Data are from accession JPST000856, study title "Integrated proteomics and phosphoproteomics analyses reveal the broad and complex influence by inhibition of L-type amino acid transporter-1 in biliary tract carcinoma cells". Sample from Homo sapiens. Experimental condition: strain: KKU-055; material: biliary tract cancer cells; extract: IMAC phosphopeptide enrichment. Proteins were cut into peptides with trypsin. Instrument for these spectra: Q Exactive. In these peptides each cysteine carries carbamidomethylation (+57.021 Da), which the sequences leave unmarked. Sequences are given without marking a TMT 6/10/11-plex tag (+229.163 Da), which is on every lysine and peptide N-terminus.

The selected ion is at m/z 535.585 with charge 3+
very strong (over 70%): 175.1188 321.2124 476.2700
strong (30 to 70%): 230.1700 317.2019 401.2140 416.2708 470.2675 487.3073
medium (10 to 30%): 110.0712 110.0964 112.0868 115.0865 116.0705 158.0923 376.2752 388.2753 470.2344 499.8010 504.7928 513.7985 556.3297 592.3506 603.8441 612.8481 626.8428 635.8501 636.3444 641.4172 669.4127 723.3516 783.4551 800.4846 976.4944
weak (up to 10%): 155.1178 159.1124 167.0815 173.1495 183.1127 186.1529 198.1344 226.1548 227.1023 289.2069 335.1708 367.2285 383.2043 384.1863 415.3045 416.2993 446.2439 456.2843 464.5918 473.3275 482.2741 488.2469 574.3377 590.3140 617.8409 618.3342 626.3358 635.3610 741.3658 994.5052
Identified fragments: 175.1188 = y1 +R, 401.2140 = y3 +PE, 317.2019 = b1 +S, 416.2708 = b2 +V, 487.3073 = b3 +A, 158.0923 = y1-17, 383.2043 = y3-18, 384.1863 = y3-17, 470.2344 = y4-98, 626.3358 = y5-98, 556.3297 = b4-98, 669.4127 = b5-98, 783.4551 = b6-98, 289.2069 = a1, 388.2753 = a2, 112.0868 = immonium R-17, 230.1700 = tag ion
Assignment: SVAS(ph)LNRS(ph)PER
Est. probability: 0.99
Modified residues: phosphorylation on S4 and phosphorylation on S8; Chemical formula: C57[13C]4H108N19[15N]O26P2; Intensity explained: 40%; Backbone bonds with an ion: 5 of 10; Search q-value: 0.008; Source protein: Tyrosine-protein phosphatase non-receptor type 13 (PTPN13, Q12923); Residues: 1026-1036; Species: Homo sapiens; Precursor neutral mass: 1603.733 Da; Stretches of unproven order: S4-S8, P9-E10